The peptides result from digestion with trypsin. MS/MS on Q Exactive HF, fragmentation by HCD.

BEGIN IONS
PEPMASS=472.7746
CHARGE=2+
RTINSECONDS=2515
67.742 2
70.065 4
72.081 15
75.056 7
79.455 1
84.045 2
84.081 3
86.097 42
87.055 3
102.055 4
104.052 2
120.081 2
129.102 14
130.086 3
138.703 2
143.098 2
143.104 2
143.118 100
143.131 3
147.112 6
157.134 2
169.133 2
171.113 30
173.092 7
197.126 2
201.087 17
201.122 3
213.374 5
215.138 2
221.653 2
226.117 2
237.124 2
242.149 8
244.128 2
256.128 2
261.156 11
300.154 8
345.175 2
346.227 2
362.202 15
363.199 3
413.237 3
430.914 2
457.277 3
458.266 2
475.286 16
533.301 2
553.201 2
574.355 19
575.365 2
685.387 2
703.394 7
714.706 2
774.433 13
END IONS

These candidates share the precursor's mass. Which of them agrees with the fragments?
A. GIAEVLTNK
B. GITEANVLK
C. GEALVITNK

A fits best.

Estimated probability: 99%
Ion assignments:
y1: 147.112
y2: 261.156
y3: 362.202
y4: 475.286
y5: 574.355
y6: 703.394
y7: 774.433
b2: 171.113
b3: 242.149
y1-H2O: 129.102
y1-NH3: 130.086
y2-NH3: 244.128
y3-NH3: 345.175
y4-H2O: 457.277
y6-H2O: 685.387
a2: 143.118
internal AE-CO: 173.092
internal LT-H2O: 197.126
internal AE: 201.087
internal LT: 215.138
internal AEV: 300.154
internal IAEV: 413.237
imm(V): 72.081
imm(E-H2O): 84.045
imm(K-NH3): 84.081
imm(L/I): 86.097
imm(N): 87.055
imm(E): 102.055